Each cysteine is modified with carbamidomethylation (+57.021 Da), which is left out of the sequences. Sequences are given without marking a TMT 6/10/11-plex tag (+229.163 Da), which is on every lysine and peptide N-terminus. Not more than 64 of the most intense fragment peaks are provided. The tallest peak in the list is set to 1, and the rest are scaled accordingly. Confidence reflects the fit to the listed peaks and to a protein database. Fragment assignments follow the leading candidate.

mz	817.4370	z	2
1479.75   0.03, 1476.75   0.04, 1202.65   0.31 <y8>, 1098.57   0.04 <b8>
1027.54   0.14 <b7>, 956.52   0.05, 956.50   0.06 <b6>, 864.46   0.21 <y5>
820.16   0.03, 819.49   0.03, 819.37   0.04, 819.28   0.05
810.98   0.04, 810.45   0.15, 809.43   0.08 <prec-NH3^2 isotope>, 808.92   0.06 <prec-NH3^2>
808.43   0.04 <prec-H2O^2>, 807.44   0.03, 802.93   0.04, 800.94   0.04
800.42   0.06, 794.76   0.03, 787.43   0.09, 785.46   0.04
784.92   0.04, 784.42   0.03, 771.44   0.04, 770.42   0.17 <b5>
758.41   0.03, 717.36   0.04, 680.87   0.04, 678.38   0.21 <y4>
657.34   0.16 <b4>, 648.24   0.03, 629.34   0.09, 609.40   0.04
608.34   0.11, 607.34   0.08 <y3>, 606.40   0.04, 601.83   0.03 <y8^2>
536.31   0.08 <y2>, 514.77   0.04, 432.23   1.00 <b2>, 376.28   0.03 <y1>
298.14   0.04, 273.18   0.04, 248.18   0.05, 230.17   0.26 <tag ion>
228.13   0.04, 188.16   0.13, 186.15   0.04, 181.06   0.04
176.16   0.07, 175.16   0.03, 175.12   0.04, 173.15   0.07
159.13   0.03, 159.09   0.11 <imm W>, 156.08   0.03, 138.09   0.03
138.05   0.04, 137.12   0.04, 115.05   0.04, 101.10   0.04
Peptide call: SDPQLWAACK - high, 99%
Elemental formula: C67[13C]8H118N16[15N]2O20S | Explained intensity: 58% | Cleavages seen: 7 of 9 | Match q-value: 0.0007 | From protein: Golgi apparatus protein 1 (HaLaN_20773, A0A699ZWZ7) | Residues: 95-104

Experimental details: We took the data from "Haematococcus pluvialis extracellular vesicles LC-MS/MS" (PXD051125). Experimental condition: organism: Haematococcus pluvialis; material: extracellular vesicles from culture medium; treatment: high light (350 µmol/m2/s) and sodium acetate (45 mM) stress; extract: exosome protein extraction kit, tryptic peptides; method: TMT labelling, HPLC fractionation, LC-MS/MS. Proteolysis: trypsin.